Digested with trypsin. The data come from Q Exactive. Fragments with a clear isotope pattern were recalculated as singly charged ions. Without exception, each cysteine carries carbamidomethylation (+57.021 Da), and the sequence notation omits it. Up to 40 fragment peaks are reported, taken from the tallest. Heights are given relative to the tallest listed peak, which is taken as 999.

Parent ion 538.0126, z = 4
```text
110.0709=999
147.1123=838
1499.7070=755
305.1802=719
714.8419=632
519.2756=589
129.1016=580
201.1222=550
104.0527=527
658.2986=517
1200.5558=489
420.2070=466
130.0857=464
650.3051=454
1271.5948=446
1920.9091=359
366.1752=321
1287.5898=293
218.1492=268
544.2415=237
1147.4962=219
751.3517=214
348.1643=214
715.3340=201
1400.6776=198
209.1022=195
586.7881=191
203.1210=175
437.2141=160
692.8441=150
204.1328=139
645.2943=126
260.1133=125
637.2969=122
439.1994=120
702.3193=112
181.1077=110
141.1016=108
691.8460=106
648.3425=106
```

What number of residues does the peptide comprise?
The peptide has 19 residues.

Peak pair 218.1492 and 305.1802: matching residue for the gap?
Here the gap is 87.0310, a match for serine (S) with its residue mass of 87.0320.

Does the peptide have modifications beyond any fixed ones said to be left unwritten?
Negative.

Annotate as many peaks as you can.
104.05 [M immonium], 110.07 [H immonium], 129.10 [y1-H2O], 130.09 [y1-NH3], 147.11 [y1], 181.11 [int(HA-CO)], 201.12 [a2], 209.10 [int(HA)], 218.15 [y2], 305.18 [y3], 348.16 [b3-H2O], 366.18 [b3], 420.21 [y4], 437.21 [b4], 439.20 [b11^3+], 519.28 [y5], 648.34 [y12^2+], 658.30 [b11^2+], 714.84 [b12^2+], 1147.50 [b9], 1499.71 [b13], 1920.91 [y17]

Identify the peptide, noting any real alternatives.
DLHACQEHRPALAMVDSAK
How sure: high, 99%